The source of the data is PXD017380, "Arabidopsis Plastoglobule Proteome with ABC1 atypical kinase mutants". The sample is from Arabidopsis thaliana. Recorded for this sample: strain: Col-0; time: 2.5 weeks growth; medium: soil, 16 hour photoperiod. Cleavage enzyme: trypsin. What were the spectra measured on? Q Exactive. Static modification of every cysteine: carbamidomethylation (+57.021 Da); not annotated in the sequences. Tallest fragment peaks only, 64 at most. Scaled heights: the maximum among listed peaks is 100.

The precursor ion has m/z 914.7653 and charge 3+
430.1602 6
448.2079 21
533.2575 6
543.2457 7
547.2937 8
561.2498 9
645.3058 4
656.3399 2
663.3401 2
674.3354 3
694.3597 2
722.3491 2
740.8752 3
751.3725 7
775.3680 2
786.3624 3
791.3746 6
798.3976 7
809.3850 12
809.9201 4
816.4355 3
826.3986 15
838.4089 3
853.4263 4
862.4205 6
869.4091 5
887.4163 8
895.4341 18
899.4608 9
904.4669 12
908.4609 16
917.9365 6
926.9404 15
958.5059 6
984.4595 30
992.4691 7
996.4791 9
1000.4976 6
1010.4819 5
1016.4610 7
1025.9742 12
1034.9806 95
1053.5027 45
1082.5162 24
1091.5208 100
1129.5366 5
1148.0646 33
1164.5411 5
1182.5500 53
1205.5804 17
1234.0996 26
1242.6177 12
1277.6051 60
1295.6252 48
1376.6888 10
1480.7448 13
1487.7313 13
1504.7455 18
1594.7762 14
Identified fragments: y4 = 547.2937, y5 +F = 694.3597, y6 +G = 751.3725, y7 +S = 838.4089, y8 +G = 895.4341, y9 +T = 996.4791, y10 +G = 1053.5027, y11 +E = 1182.5500, y12 +I = 1295.6252, y14 +GK = 1480.7448, y14++ = 740.8752, y15 +N = 1594.7762, y16++ +E = 862.4205, y17++ +E = 926.9404, y18++ +D = 984.4595, y19++ +T = 1034.9806, y20++ +L = 1091.5208, y21++ +I = 1148.0646, y22++ +D = 1205.5804, y23++ +G = 1234.0996, y24++ +S = 1277.6051, b6 = 561.2498, b7 +L = 674.3354, y11-H2O = 1164.5411, y16-H2O++ = 853.4263, y17-H2O++ = 917.9365, y19-H2O++ = 1025.9742, y20-H2O++ = 1082.5162, b5-H2O = 430.1602, b6-H2O = 543.2457, b21-NH3++ = 1016.4610, a6 = 533.2575
Candidate sequences:
1) TSSGDILTDEENGKIEGTGSGFVWDK: 99%
Modifications: none
Precursor mass error: +2.6 ppm
Share of listed intensity explained: 76%
Bond coverage: 20 of 25
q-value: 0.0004
Measured neutral mass: 2741.274 Da
Residues the ladder does not order: T1-S2, G13-K14, V23-K26